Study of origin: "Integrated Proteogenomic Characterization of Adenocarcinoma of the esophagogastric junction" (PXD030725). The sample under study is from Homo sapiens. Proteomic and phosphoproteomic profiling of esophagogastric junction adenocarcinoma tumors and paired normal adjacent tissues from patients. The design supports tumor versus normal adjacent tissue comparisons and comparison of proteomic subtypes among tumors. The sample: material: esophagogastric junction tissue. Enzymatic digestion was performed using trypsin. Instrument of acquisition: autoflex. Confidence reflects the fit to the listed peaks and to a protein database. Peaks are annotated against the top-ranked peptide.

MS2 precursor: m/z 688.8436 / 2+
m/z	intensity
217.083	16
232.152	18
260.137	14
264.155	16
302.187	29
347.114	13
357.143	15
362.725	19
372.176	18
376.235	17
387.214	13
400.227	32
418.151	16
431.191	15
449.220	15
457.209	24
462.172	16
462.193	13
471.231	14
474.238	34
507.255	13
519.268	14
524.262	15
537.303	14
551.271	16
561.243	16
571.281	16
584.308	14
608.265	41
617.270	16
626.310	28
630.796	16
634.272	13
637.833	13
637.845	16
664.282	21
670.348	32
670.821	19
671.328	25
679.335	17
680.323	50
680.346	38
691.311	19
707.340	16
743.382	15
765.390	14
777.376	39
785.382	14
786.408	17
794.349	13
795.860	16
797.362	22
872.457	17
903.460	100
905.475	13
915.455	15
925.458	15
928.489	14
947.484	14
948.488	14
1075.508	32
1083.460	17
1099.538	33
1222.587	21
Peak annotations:
y5	608.265
y6	707.340
y8	903.460
y10	1075.508
y11	1222.587
b2	302.187
b4	474.238
b5	571.281
b6	670.348
b10	1099.538
y4-18	462.193
b4-17	457.209
prec-17(2+)	680.323
int PVVQSD	626.310
Matches: {"(+26)-KFGDPVVQSDMK": 0.40}